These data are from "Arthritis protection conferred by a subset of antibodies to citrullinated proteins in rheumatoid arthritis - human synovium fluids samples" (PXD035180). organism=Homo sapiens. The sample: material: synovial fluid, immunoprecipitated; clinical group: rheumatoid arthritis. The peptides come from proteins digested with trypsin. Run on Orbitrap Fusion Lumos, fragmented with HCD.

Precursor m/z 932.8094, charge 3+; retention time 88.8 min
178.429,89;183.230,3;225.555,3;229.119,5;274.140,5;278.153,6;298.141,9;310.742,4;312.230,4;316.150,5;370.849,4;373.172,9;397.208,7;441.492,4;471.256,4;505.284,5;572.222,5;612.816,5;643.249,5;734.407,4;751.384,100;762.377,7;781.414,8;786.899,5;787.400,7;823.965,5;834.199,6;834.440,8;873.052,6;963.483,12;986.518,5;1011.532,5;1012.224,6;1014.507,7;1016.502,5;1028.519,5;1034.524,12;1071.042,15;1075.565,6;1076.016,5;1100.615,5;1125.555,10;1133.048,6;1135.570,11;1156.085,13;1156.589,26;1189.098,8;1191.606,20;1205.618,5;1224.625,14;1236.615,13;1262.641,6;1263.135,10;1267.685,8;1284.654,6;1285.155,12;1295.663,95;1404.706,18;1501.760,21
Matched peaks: -
Interpretation: no reliable match
Precursor neutral mass: 2795.406 Da